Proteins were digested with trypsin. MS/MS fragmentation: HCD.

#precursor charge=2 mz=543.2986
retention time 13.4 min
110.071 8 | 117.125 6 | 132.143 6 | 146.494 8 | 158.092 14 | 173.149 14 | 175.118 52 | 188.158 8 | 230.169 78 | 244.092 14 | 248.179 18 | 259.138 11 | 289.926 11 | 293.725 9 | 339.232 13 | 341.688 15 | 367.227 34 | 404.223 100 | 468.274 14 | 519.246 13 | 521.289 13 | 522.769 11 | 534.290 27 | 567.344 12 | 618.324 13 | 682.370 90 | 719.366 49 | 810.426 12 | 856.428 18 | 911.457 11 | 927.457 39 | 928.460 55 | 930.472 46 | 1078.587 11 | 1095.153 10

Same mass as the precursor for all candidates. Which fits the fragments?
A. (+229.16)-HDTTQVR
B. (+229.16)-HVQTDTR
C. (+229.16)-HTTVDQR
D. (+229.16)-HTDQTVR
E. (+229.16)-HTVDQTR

E
Compare the matched b and y ions: 3 for A, 4 for B, 6 for C, 5 for D and 11 for E.

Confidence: very high
Fragment assignments: 110.071 imm. H, 158.092 y1-NH3, 175.118 y1, 230.169 tag ion, 244.092 internal DQ, 259.138 y2-NH3, 339.232 a1, 341.688 b4^2+, 367.227 b1, 404.223 y3, 468.274 b2, 519.246 y4, 534.290 p-H2O^2+, 567.344 b3, 618.324 y5, 682.370 b4, 719.366 y6, 810.426 b5